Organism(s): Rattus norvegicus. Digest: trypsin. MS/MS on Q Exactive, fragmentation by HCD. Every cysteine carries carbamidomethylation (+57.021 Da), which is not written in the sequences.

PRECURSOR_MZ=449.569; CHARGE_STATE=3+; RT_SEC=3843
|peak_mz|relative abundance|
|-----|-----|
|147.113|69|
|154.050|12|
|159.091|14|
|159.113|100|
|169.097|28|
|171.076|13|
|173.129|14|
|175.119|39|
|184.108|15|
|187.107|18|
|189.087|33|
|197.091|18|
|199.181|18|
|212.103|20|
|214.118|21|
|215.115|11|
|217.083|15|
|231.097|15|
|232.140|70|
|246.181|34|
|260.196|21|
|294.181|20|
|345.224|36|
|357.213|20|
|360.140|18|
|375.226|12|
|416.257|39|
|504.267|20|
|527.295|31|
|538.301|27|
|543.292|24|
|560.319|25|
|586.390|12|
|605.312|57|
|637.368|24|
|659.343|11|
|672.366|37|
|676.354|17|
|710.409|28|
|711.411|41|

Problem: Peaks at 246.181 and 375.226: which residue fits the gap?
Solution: The spacing comes out at 129.045. That corresponds to glutamate (E), residue mass 129.043.

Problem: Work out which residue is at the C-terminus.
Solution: Lysine, i.e. K.

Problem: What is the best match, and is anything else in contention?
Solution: KLWDQATEEVK
Certainty: very strong, 99%

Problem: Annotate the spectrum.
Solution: y_1 (147.113), y_2 (246.181), y_3 (375.226), y_4 (504.267), y_5 (605.312), y_6 (676.354), b_4 (543.292), y_3-H2O (357.213), int TEE (360.140), immonium W (159.091)